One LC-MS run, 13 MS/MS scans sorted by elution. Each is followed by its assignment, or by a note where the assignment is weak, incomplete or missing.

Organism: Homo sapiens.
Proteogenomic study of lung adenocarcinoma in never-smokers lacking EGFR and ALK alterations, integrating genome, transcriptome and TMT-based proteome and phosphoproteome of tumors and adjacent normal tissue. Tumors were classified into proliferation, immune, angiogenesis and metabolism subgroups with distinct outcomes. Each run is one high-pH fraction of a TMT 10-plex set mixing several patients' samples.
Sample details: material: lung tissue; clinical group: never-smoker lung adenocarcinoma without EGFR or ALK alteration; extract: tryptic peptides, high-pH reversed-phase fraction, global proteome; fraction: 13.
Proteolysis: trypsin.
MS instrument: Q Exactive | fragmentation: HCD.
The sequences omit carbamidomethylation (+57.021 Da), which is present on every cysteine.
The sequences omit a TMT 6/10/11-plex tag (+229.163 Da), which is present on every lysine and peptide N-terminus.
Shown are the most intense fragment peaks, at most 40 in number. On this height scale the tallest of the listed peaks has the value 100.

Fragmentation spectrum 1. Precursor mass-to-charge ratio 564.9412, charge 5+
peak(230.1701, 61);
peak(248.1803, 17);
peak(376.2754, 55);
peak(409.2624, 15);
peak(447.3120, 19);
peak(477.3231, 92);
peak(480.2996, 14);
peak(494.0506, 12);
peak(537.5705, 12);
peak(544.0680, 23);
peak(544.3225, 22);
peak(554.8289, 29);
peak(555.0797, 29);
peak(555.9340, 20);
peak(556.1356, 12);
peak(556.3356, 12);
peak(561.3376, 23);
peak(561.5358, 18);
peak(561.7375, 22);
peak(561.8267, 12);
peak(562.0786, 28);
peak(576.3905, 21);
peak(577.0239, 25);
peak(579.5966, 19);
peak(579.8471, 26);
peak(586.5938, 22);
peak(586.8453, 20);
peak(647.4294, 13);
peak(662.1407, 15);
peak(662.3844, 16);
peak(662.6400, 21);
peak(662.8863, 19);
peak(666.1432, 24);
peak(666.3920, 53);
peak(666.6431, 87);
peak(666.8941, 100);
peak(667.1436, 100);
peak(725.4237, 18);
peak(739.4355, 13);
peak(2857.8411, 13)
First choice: KTEAAATTRKPESNAVTK with an M+1 precursor
Certainty: good
Close rivals: none close
Measured neutral mass: 2819.670 Da (M+1 peak)
Residues whose order the peaks leave open: K1-E3, A6-N14
Fragment annotation:
whole tag	230.17
y1+	376.28
b3++	409.26
y2+	477.32
b5++	480.30
parent-NH3^5	561.34
parent-NH3^5 M+1	561.54
parent-NH3^5 M+2	561.74
y3+	576.39
y4+	647.43

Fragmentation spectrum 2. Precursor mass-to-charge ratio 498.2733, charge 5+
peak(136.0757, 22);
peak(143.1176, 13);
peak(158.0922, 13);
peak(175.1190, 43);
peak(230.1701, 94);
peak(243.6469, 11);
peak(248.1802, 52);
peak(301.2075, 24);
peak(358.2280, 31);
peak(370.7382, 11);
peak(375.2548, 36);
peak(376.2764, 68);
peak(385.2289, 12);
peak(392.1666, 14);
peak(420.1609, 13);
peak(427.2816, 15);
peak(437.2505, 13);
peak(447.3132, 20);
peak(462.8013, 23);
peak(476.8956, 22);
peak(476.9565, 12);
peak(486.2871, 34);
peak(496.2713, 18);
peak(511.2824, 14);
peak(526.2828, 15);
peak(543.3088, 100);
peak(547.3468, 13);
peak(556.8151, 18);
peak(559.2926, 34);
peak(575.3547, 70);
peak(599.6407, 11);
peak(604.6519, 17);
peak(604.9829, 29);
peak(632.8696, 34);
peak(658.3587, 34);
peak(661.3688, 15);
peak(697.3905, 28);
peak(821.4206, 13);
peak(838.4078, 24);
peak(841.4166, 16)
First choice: AGQGLQN[+0.9840]GHEDGPAALAHRK with an M+1 precursor
Certainty: fair
Close rivals: AGQGLQNGHEDGPAALAHRK with an M+2 precursor - speculative
Either deamidation, or the instrument picked a heavier isotope.
Measured neutral mass: 2486.330 Da (M+1 peak)
Fragment annotation (first sequence):
whole tag	230.17
b1+	301.21
b2+	358.23
y4++	370.74
y1+	376.28
y5++	427.28
y6++	462.80
b3+	486.29
b4-NH3+	526.28
b4+	543.31
y9++	575.35
y10++	632.87
y11++	697.39

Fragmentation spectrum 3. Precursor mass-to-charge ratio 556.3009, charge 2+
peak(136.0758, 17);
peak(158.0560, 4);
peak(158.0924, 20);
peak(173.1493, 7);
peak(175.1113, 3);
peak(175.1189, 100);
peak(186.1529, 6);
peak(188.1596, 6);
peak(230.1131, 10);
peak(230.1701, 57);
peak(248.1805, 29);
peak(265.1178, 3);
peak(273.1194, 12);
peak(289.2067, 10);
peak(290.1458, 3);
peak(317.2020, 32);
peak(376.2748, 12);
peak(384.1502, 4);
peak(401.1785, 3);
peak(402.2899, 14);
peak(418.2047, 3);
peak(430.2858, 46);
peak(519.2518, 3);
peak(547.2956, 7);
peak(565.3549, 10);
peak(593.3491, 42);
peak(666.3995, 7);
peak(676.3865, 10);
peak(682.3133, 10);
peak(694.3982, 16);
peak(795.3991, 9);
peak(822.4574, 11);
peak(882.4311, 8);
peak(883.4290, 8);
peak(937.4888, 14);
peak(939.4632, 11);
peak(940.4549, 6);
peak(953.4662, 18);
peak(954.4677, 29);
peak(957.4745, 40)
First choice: SLYTQDR
Certainty: firm
Close rivals: none close
Measured neutral mass: 1110.587 Da
Cleavage: one end was not made by the enzyme
Residues whose order the peaks leave open: none
Fragment annotation:
Y immonium	136.08
y1-NH3+	158.09
y1+	175.12
int TQ	230.11
whole tag	230.17
int YT	265.12
y2-NH3+	273.12
a1+	289.21
y2+	290.15
b1+	317.20
y3-NH3+	401.18
a2+	402.29
y3+	418.20
b2+	430.29
y4+	519.25
parent-H2O++	547.30
a3+	565.35
b3+	593.35
a4+	666.40
b4-H2O+	676.39
y5+	682.31
b4+	694.40
y6+	795.40
b5+	822.46
b6+	937.49

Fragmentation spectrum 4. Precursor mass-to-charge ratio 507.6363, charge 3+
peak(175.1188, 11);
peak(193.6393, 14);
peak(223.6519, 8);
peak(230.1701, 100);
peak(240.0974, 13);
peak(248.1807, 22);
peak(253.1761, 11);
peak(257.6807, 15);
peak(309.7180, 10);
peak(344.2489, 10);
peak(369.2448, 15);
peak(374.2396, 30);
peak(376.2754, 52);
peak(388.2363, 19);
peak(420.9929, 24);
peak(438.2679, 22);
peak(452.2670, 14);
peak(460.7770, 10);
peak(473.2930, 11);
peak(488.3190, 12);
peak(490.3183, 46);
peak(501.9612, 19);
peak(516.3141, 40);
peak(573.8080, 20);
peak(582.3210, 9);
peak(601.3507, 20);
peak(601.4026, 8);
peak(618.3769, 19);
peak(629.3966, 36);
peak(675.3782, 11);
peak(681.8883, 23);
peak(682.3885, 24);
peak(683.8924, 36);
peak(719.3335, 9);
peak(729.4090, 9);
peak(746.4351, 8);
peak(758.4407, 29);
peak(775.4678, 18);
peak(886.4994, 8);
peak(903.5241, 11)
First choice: RFLEQQNK
Certainty: firm
Close rivals: none close
Measured neutral mass: 1519.887 Da
Cleavage: one end was not made by the enzyme
Residues whose order the peaks leave open: F2-E4
Fragment annotation:
b1++	193.64
whole tag	230.17
y1+	376.28
b4++	388.24
b5++	452.27
y2-NH3+	473.29
y2+	490.32
parent-NH3+++	501.96
b2-NH3+	516.31
y3-NH3+	601.35
y3+	618.38
b3-NH3+	629.40
y4-NH3+	729.41
y4+	746.44
b4-NH3+	758.44
b4+	775.47
b5-NH3+	886.50
b5+	903.52

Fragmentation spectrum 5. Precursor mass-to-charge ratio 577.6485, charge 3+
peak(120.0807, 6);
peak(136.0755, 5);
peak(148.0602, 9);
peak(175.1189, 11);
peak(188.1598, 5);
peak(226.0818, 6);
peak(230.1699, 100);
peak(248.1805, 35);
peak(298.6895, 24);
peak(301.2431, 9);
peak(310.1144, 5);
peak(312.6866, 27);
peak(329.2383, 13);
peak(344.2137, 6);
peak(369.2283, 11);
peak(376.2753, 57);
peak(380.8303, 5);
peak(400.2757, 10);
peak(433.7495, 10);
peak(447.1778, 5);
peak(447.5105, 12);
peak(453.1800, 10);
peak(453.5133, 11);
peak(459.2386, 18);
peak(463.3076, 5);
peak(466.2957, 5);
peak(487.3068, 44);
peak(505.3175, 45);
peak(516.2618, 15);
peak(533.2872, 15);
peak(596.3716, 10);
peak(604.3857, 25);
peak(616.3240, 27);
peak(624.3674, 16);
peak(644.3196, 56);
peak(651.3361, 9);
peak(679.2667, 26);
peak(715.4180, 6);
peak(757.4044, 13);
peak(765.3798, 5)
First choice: VASHLEVNCDK with an M+1 precursor
Certainty: firm
Close rivals: none close
Measured neutral mass: 1729.924 Da (M+1 peak)
Residues whose order the peaks leave open: C9-D10
Fragment annotation:
whole tag	230.17
a1+	301.24
b4++	312.69
b1+	329.24
b5++	369.23
y1+	376.28
b2+	400.28
b6++	433.75
b3+	487.31
a4+	596.37
b4+	624.37
y3+	651.34
y4+	765.38

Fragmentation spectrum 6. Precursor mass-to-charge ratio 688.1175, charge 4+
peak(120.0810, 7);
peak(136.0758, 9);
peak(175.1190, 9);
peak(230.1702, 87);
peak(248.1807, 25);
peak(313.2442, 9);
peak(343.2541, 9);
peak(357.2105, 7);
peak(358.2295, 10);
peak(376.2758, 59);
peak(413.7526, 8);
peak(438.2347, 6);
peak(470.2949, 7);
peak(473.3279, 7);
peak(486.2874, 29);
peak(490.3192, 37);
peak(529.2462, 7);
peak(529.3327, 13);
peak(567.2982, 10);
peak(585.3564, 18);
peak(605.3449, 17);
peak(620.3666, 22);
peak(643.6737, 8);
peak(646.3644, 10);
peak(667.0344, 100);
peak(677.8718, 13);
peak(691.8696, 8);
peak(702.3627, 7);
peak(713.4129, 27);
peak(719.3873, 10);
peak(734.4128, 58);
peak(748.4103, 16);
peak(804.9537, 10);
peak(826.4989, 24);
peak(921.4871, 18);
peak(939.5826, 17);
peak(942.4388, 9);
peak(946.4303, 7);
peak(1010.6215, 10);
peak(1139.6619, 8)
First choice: QQVQLLAEM[+15.9949]CILIDENDNK with an M+1 precursor
Certainty: good
Close rivals: none close
Measured neutral mass: 2748.441 Da (M+1 peak)
Residues whose order the peaks leave open: M9-E15
Fragment annotation:
whole tag	230.17
b1+	358.23
y1+	376.28
b2+	486.29
y2+	490.32
b3+	585.36
y3+	605.34
y4-NH3+	702.36
b4+	713.41
y4+	719.39
b5+	826.50
b6+	939.58
y6-NH3+	946.43
b7+	1010.62
b8+	1139.66

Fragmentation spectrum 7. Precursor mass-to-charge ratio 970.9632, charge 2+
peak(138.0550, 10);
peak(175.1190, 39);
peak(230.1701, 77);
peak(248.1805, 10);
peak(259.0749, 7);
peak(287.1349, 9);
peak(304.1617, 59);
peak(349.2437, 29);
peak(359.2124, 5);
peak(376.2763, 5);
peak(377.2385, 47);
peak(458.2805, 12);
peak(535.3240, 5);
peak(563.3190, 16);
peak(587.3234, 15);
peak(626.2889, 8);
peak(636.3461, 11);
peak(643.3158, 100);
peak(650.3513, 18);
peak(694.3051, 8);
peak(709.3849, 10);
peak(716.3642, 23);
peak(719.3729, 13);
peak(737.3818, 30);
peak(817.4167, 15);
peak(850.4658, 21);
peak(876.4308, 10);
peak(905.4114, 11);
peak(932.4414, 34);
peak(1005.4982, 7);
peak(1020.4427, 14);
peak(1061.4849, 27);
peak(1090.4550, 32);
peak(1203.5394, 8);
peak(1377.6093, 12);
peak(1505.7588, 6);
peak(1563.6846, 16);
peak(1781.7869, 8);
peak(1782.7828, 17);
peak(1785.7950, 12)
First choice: FWSSLPSNVCNDER with an M+1 precursor
Certainty: firm
Close rivals: none close
Measured neutral mass: 1939.912 Da (M+1 peak)
Residues whose order the peaks leave open: P6-D12
Fragment annotation:
y1+	175.12
whole tag	230.17
y2-NH3+	287.13
y2+	304.16
a1+	349.24
b1+	377.24
a2+	535.32
b2+	563.32
b3+	650.35
a4+	709.38
b4-H2O+	719.37
b4+	737.38
b5+	850.47
y9+	1090.46
y10+	1203.54
y12+	1377.61
y13+	1563.68

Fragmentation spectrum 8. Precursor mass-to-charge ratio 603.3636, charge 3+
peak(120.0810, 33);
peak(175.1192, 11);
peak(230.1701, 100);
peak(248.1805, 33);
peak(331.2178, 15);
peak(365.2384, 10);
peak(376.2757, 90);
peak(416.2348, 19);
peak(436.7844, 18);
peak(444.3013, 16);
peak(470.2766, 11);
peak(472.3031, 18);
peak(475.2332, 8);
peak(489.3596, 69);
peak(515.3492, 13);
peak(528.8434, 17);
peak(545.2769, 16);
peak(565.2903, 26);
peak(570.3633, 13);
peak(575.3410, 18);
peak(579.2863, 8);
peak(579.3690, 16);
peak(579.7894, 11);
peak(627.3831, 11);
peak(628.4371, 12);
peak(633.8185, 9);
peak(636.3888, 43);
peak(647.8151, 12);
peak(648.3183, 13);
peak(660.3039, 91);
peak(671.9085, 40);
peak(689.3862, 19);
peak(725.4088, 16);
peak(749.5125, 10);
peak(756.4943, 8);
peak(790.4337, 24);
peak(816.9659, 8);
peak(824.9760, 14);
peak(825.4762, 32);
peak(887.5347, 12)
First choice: TLMNTIMQLRK with an M+1 precursor
Certainty: firm
Close rivals: none close
Measured neutral mass: 1807.069 Da (M+1 peak)
Residues whose order the peaks leave open: I6-R10
Fragment annotation:
whole tag	230.17
b1+	331.22
y1+	376.28
b2+	444.30
y2-NH3+	515.35
b3+	575.34
y3-NH3+	628.44
b4+	689.39
y4-NH3+	756.49
b5+	790.43
y5-NH3+	887.53

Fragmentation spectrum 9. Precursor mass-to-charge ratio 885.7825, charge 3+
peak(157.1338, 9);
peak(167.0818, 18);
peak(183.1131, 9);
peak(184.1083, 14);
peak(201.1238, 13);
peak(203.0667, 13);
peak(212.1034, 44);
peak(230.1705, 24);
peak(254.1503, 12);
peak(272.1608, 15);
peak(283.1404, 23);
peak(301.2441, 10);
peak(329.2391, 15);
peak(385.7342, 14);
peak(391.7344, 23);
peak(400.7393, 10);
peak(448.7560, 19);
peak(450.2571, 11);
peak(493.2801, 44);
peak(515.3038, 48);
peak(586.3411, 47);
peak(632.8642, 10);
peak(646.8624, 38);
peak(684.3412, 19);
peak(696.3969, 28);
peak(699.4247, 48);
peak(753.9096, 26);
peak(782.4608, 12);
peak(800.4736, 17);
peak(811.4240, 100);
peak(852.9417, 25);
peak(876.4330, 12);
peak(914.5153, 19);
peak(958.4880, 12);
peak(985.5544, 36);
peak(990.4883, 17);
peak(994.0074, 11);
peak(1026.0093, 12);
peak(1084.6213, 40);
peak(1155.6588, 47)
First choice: VADALTNAVAHVDDM[+15.9949]PNALSALSD
Certainty: fair
Close rivals: VADALTNAVAHVDDMP[+15.9949]NALSALSD - speculative
Same sequence; the site is what is uncertain.
Measured neutral mass: 2654.326 Da
Fragment annotation (first sequence):
int LS-H2O	183.11
int PN-CO	184.11
int LS	201.12
y2-H2O+	203.07
int PN	212.10
whole tag	230.17
int ALS-H2O	254.15
int ALS	272.16
int PNA	283.14
a1+	301.24
b1+	329.24
b3+	515.30
b4+	586.34
b11++	646.86
b12++	696.40
b5+	699.42
b13++	753.91
b6-H2O+	782.46
b6+	800.47
b14++	811.42
b15-NH3++	876.43
b7+	914.52
b8+	985.55
b17++	990.49
b18++	1026.01
b9+	1084.62
b10+	1155.66

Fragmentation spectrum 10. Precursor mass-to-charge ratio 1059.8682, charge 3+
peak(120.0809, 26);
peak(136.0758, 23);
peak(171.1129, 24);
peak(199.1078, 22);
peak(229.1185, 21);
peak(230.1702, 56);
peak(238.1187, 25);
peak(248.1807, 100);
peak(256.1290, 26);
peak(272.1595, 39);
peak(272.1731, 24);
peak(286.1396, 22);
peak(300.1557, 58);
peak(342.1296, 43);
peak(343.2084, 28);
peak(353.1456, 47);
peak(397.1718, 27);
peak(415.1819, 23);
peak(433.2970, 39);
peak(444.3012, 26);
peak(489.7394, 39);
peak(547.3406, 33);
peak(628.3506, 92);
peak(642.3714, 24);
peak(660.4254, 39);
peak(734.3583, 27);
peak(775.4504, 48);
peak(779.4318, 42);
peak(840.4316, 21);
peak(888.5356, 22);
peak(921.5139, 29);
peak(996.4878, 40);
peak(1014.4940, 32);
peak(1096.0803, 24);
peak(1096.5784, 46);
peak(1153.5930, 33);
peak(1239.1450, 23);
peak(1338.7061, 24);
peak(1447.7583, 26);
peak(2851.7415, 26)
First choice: LM[+15.9949]SDPDSSIIDFYPEDFAIDLNGK with an M+1 precursor
Certainty: fair
Close rivals: LMSDP[+15.9949]DSSIIDFYPEDFAIDLNGK with an M+1 precursor - speculative
Same sequence; the site is what is uncertain.
Measured neutral mass: 3176.583 Da (M+1 peak)
Fragment annotation (first sequence):
F immonium	120.08
Y immonium	136.08
whole tag	230.17
y2+	433.30
y3+	547.34
b4-CH4SO+	628.35
y4+	660.43
y5+	775.45
b6-CH4SO+	840.43
y6+	888.54
b8-CH4SO+	1014.49
y11+	1447.76

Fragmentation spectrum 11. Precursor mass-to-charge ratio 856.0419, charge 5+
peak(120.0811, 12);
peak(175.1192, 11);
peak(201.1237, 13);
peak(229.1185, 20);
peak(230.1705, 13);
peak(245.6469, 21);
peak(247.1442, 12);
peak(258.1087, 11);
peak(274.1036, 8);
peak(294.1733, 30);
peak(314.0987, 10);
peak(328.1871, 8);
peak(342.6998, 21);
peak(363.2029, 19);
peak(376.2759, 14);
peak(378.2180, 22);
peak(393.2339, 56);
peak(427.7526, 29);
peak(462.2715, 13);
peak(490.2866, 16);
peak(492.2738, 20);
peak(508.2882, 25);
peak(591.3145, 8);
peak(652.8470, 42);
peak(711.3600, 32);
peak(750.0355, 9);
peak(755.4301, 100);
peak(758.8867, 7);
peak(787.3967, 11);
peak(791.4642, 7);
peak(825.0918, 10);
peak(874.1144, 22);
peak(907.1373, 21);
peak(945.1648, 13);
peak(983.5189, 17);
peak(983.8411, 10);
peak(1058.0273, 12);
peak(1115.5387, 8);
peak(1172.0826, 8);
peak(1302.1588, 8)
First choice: YPPPAVESDAADIVFLIDSSEGVRPDGFAHIRDFVSR with an M+2 precursor
Certainty: good
Close rivals: none close
Measured neutral mass: 4275.173 Da (M+2 peak)
Residues whose order the peaks leave open: P3-A5, V6-I13, I17-D18, S19-G22, V23-R24, P25-D26, G27-D33, F34-S36
Fragment annotation:
F immonium	120.08
y1+	175.12
int VE-CO	201.12
int VE	229.12
whole tag	230.17
int VF	247.14
int DAA	258.11
int SDA	274.10
int DIV	328.19
int PPPA	363.20
b1+	393.23
int PPPAV	462.27
b2+	490.29
y4+	508.29
y15+++	591.31
y11++	652.85
y19+++	711.36
b5+	755.43
y13++	758.89
y21+++	787.40
y22+++	825.09
y23+++	874.11
y24+++	907.14
y19-NH3++	1058.03
y20-NH3++	1115.54
y21-NH3++	1172.08
y23-NH3++	1302.16

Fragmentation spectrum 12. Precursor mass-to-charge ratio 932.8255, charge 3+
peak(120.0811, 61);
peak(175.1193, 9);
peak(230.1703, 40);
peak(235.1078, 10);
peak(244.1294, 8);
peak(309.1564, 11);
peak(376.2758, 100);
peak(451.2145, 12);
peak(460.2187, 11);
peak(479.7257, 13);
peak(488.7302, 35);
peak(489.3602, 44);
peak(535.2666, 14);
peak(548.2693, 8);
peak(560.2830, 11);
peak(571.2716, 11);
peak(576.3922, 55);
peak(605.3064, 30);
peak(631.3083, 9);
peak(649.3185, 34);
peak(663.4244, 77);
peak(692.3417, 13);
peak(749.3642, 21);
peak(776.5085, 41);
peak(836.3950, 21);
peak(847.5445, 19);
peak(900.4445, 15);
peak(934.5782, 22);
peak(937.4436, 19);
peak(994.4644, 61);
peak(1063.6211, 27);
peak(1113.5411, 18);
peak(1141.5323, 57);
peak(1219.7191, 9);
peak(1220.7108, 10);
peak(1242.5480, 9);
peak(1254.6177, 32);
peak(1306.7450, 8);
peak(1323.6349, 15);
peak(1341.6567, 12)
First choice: SSSNSGSTGFISFSGVESALSSLK with an M+2 precursor
Certainty: firm
Close rivals: none close
Measured neutral mass: 2795.455 Da (M+2 peak)
Residues whose order the peaks leave open: S1-N4, G15-V16
Fragment annotation:
F immonium	120.08
whole tag	230.17
int SF	235.11
int SGV	244.13
y1+	376.28
y2+	489.36
y3+	576.39
b4+	605.31
y4+	663.42
b5+	692.34
b6+	749.36
y5+	776.51
b7+	836.40
y6+	847.54
y7+	934.58
b8+	937.44
b9+	994.46
y8+	1063.62
a10+	1113.54
b10+	1141.53
y10+	1219.72
b11+	1254.62
y11+	1306.75
b12-H2O+	1323.63
b12+	1341.66

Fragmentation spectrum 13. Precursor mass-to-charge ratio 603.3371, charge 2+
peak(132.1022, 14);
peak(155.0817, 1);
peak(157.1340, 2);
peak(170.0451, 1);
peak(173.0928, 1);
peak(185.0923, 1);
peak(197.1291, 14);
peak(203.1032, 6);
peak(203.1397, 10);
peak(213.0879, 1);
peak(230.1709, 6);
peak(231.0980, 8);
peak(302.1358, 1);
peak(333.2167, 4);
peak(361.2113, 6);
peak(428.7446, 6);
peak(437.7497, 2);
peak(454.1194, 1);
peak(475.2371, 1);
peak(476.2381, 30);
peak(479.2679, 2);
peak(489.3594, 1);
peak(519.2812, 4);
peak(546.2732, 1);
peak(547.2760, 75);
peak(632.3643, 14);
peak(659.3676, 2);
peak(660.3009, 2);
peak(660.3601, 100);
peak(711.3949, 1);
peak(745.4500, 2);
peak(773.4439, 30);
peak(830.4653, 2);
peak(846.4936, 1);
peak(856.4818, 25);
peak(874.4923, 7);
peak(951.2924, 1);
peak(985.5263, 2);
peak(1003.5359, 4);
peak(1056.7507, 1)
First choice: MDAILTEAI
Certainty: firm
Close rivals: none close
Measured neutral mass: 1204.660 Da
Cleavage: one end was not made by the enzyme
Residues whose order the peaks leave open: none
Fragment annotation:
y1+	132.10
int TE-CO	203.10
y2+	203.14
int TE-H2O	213.09
whole tag	230.17
int TE	231.10
int TEA	302.14
a1+	333.22
b1+	361.21
b2+	476.24
a3+	519.28
b3+	547.28
a4+	632.36
b4+	660.36
a5+	745.45
b5+	773.44
a6+	846.49
b6-H2O+	856.48
b6+	874.49
b7-H2O+	985.53
b7+	1003.54